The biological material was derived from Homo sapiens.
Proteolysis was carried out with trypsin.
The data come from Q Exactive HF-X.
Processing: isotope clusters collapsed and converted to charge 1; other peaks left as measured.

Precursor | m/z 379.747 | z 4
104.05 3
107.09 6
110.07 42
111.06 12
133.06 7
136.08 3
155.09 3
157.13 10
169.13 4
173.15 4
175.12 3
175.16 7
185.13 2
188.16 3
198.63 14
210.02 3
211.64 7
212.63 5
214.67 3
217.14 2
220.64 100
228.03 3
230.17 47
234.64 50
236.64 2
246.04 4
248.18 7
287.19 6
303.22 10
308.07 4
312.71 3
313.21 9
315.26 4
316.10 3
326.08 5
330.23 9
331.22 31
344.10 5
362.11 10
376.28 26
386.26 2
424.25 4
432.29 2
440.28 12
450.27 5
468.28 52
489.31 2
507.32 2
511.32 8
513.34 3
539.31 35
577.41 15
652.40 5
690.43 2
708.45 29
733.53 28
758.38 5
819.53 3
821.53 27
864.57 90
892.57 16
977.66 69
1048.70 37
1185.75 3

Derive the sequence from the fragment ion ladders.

Precursor (4+) at m/z 379.747: neutral mass 1514.959 Da.

y ladder as read from the C-terminus, with water plus a proton (19.018) as the base:
y1 376.28: +357.26 = K(+229.16)
y2 733.53: +357.25 = K(+229.16)
y3 864.57: +131.04 = M
y4 977.66: +113.09 = L/I
y5 1048.70: +71.04 = A
y6 1185.75: +137.05 = H
Step from the final y ion to the whole peptide (MH+): 330.22 = T with the terminal +229.16

Here is the b series, read from the N-terminus and starting from a proton (1.007):
b1 331.22: +330.21 = T with the terminal +229.16
b2 468.28: +137.06 = H
b3 539.31: +71.03 = A
b4 652.40: +113.09 = L/I
Whole peptide (MH+, less water) minus the last b ion: 845.56 = an unresolved gap

Sequence matched: [TMT6plex]-THALMK[TMT6plex]K[TMT6plex] (theoretical mass 1514.958 Da). The steps do not tell L from I, so the letters chosen there are not shown by the ladders.

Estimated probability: 0.99
Marked peaks: y1 = 376.28; y2 = 733.53; y3 = 864.57; y4 = 977.66; y5 = 1048.70; y6 = 1185.75; b1 = 331.22; b2 = 468.28; b2^2+ = 234.64; b3 = 539.31; b4 = 652.40; b2-H2O = 450.27; a1 = 303.22; a2 = 440.28; a3 = 511.32; internal AL-CO = 157.13; internal AL = 185.13; internal MK[TMT6plex] = 489.31; Imm-M = 104.05; Imm-H = 110.07; cleaved tag = 230.17